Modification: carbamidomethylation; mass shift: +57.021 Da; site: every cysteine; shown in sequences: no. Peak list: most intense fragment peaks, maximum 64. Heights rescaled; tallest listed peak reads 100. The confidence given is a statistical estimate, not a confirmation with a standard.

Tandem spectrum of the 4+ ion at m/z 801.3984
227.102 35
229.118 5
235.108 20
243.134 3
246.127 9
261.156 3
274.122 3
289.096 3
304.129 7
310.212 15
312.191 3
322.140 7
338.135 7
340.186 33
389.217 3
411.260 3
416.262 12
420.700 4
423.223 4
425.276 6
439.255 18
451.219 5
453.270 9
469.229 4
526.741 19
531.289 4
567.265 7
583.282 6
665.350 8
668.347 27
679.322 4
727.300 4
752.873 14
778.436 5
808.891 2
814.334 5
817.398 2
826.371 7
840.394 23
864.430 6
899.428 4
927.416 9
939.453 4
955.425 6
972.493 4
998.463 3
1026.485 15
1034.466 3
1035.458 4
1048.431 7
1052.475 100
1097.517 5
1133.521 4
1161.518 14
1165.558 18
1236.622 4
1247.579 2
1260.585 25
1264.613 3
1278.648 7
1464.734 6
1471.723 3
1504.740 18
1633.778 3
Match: YASICQMHGIVPIVEPEILPDGDHDLQR
Certainty: 0.99
PTMs: only the fixed ones; Formula: C140H220N38O44S2; Precursor error: +1.8 ppm; Share of listed intensity explained: 79%; Bonds covered: 16 of 27; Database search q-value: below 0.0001; Neutral mass: 3201.564 Da
Annotated peaks: 1052.475 = y9+; 227.102 = int. EP; 340.186 = int. PEI; 668.347 = y5+; 1260.585 = b11+; 840.394 = y7+; 235.108 = b2+; 526.741 = y9++; 1165.558 = y10+; 1504.740 = y13+; 439.255 = int. PIVE; 310.212 = int. IVP; 1161.518 = b10+; 752.873 = y13++; 416.262 = y3+; 453.270 = int. PEIL; 246.127 = int. IC-CO; 665.350 = int. PIVEPE; 304.129 = b3-H2O+; 1048.431 = b9+; 322.140 = b3+; 1278.648 = y11+; 955.425 = y8+; 583.282 = y10++; 229.118 = int. VE; 531.289 = y4+; 1133.521 = a10+; 469.229 = int. EPEI; 679.322 = b12++; 420.700 = y7++; 1633.778 = y14+; 1034.466 = y9-H2O+; 243.134 = int. EI; 289.096 = int. CQ; 274.122 = int. IC; 817.398 = y14++

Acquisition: Sampled organism(s): Dicentrarchus labrax. Sample details: material: liver; time: 85 days of feeding. The digest was prepared with trypsin. Source instrument: Q Exactive.